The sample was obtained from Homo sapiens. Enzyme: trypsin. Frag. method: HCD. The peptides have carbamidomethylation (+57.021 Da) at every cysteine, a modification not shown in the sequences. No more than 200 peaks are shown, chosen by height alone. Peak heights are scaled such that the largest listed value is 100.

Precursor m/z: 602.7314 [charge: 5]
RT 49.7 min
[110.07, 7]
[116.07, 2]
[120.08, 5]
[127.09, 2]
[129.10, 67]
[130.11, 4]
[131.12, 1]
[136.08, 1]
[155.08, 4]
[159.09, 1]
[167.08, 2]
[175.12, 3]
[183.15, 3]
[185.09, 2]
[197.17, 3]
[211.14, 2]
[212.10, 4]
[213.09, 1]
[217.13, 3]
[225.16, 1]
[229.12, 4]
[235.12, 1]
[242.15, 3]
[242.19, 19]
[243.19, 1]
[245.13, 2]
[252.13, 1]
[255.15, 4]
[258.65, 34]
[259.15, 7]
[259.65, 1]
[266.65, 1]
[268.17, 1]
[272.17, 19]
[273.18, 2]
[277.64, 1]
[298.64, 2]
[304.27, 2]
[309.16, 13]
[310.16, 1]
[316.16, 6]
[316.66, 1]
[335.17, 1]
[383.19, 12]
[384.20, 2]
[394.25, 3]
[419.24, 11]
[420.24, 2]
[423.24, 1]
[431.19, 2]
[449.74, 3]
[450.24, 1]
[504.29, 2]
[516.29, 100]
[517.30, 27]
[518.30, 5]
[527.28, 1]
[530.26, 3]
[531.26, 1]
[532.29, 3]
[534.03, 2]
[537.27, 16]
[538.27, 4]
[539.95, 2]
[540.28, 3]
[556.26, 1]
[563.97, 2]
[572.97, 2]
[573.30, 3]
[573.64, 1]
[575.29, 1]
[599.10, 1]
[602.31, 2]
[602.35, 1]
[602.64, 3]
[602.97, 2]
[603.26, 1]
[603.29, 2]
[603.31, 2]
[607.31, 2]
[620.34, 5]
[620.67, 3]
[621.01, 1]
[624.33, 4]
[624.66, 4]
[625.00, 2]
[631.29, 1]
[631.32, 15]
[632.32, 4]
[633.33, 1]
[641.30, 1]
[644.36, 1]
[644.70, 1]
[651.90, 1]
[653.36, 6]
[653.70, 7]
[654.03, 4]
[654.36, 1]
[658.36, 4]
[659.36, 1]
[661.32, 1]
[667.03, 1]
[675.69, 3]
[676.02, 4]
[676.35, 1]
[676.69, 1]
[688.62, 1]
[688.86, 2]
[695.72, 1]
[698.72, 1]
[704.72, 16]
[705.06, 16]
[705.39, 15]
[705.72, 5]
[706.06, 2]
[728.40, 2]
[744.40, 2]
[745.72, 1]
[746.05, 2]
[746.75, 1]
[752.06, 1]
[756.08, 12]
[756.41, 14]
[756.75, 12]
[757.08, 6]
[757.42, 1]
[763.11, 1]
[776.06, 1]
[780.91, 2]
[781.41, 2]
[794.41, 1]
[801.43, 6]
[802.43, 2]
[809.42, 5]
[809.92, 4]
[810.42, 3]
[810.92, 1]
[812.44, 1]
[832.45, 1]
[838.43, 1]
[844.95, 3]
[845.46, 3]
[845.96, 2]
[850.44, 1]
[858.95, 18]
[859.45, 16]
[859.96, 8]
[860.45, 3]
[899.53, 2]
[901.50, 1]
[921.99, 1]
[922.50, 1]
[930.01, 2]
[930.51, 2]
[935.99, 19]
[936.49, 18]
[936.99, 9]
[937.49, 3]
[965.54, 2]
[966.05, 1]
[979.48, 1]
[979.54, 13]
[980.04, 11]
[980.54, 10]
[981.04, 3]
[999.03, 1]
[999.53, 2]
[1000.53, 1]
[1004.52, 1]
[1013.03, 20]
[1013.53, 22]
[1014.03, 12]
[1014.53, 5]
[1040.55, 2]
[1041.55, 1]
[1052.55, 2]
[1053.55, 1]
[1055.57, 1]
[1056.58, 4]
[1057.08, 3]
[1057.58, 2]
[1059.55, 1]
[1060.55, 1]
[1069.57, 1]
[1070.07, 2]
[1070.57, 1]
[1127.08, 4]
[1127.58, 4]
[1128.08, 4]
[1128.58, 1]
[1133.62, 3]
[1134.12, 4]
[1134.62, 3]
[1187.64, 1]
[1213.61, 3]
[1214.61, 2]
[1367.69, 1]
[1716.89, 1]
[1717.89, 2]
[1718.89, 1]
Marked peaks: 175.12: y1 +R | 272.17: y2 +P | 419.24: y3 +F | 516.29: y4 +P | 258.65: y4^2 | 631.32: y5 +D | 316.16: y5^2 | 744.40: y6 +L | 801.43: y7 +G | 449.74: y8^2 +P | 1052.55: y10 +PG | 242.19: b2 +LK | 899.53: b8 | 901.50: b16^2 | 930.01: b17^2 +G | 620.34: b17^3 | 979.54: b18^2 +V | 653.36: b18^3 | 1056.58: b20^2 +PG | 704.72: b20^3 | 1133.62: b22^2 +PG | 756.08: b22^3 | 255.15: y2-17 | 225.16: b2-17 | 127.09: int PG-28 | 155.08: int PG | 167.08: int PS-18 | 183.15: int PL-28 | 185.09: int PS | 211.14: int PL | 212.10: int GPG | 213.09: int DP | 217.13: int PF-28 | 229.12: int EV | 245.13: int PF | 252.13: int PGP | 268.17: int PGL | 309.16: int PGPG | 383.19: int PGLD | 431.19: int PGFE | 504.29: int PLHGV | 530.26: int PGFEV | 537.27: int PGPGLD | 556.26: int PSELE | 658.36: int PGFEVK | 110.07: Imm-H | 120.08: Imm-F | 243.19: b2+i | 259.15: y4^2+i | 259.65: y4^2+2i | 273.18: y2+i | 310.16: int PGPG+i | 316.66: y5^2+i | 384.20: int PGLD+i | 420.24: y3+i | 450.24: y8^2+i | 517.30: y4+i | 518.30: y4+2i | 531.26: int PGFEV+i | 538.27: int PGPGLD+i | 620.67: b17^3+i | 621.01: b17^3+2i | 632.32: y5+i | 633.33: y5+2i | 653.70: b18^3+i | 654.03: b18^3+2i | 654.36: b18^3+3i | 659.36: int PGFEVK+i | 705.06: b20^3+i | 705.39: b20^3+2i | 705.72: b20^3+3i | 756.41: b22^3+i | 756.75: b22^3+2i | 757.08: b22^3+3i | 802.43: y7+i | 930.51: b17^2+i | 980.04: b18^2+i | 980.54: b18^2+2i | 981.04: b18^2+3i | 1053.55: y10+i | 1057.08: b20^2+i | 1057.58: b20^2+2i | 1134.12: b22^2+i | 1134.62: b22^2+2i
Sequence: LKPGFEVKPSELEPLHGVPGPGLDPFPR (90%)
Calculated monoisotopic mass: 3008.6124 Da
Share of listed intensity explained: 59%
Protein match: Atrophin-1 (ATN1, P54259)
Location: 946-973
Residues the ladder does not order: L1-K2, P3-K8, P9-H16, P19-G20